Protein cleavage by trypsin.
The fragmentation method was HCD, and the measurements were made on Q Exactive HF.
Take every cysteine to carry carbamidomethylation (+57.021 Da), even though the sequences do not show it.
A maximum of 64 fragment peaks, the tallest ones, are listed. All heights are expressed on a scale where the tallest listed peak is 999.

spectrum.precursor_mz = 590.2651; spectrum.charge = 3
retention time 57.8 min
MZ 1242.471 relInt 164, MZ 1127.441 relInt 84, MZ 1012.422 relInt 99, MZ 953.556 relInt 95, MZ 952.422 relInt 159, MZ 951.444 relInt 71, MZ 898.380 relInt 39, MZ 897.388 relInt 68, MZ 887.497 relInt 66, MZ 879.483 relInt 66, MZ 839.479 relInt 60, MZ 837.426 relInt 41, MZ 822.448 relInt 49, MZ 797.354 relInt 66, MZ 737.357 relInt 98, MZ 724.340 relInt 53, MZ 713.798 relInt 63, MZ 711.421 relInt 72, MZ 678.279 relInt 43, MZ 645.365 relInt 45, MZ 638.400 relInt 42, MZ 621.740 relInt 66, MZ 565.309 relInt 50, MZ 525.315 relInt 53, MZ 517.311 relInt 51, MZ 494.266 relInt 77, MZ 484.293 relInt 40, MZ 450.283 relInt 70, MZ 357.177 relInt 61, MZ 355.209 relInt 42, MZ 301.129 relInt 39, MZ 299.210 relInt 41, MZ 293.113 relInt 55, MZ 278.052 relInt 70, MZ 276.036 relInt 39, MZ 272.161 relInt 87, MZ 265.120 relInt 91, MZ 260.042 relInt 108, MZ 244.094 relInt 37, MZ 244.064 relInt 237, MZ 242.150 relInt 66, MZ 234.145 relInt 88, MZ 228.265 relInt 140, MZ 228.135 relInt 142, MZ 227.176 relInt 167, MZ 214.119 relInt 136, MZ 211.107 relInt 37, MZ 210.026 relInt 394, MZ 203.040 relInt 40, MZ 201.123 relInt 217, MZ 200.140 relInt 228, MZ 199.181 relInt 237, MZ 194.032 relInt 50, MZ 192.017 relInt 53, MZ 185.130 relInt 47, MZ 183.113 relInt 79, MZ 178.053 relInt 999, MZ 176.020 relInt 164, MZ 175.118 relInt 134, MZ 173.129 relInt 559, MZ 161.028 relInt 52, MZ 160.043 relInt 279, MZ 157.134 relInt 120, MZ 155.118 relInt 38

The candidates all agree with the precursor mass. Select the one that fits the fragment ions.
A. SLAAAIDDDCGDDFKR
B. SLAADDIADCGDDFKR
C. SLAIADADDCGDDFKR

(A)
Matched b and y ions by option: 13 for A, 9 for B and 9 for C.

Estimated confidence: 99%
Annotation: {"173.129": "a2", "175.118": "y1", "183.113": "b2-H2O", "201.123": "b2", "214.119": "AAA internal", "272.161": "b3", "450.283": "y3", "565.309": "y4", "621.740": "y10++", "678.279": "y11++", "713.798": "y12++", "737.357": "y6", "897.388": "y7", "1012.422": "y8", "1127.441": "y9", "1242.471": "y10"}